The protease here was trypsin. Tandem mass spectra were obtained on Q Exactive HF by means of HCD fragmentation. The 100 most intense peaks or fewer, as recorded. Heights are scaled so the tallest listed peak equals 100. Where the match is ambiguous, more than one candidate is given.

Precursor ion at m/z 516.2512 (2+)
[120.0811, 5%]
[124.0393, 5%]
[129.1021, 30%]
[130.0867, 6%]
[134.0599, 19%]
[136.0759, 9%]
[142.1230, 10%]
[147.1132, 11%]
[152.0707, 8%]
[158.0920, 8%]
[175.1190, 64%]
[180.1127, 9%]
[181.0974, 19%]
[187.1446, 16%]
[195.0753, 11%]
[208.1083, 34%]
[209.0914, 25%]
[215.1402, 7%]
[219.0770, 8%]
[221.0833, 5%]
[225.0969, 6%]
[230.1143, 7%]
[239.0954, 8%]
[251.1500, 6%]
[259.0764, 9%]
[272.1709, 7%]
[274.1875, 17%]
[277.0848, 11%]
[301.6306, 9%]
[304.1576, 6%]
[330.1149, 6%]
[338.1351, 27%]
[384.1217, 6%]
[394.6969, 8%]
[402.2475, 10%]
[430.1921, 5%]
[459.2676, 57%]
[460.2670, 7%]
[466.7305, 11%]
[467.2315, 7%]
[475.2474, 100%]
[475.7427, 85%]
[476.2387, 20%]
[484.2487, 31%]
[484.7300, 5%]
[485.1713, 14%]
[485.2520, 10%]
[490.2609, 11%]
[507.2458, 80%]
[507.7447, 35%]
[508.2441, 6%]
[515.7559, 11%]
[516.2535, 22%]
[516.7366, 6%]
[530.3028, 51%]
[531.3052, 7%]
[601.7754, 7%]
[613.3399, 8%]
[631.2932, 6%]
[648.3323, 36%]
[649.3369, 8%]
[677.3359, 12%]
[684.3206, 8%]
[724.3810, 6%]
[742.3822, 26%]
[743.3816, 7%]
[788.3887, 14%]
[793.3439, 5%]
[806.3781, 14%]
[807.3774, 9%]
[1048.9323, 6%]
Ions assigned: 158.0920 is y1-NH3+, 175.1190 is y1+, 208.1083 is b2-H2O+, 209.0914 is b2-NH3+, 259.0764 is int EM(ox)-H2O, 274.1875 is y2+, 277.0848 is int EM(ox), 338.1351 is b3-NH3+, 394.6969 is y7-H2O++, 402.2475 is y3+, 459.2676 is y4+, 460.2670 is y4+ M+1, 484.2487 is parent-CH4SO++, 485.1713 is b4-NH3+, 507.2458 is parent-H2O++, 507.7447 is parent-H2O++ M+1, 508.2441 is parent-H2O++ M+2, 516.2535 is parent++, 530.3028 is y5+, 531.3052 is y5+ M+1, 613.3399 is y6-CH4SO+, 677.3359 is y6+, 742.3822 is y7-CH4SO+, 743.3816 is y7-CH4SO+ M+1, 806.3781 is y7+, 807.3774 is y7+ M+1
Best hit: QPEM(ox)AGQVR (99%)
Formula: C41H70N14O15S | Matched intensity: 50% | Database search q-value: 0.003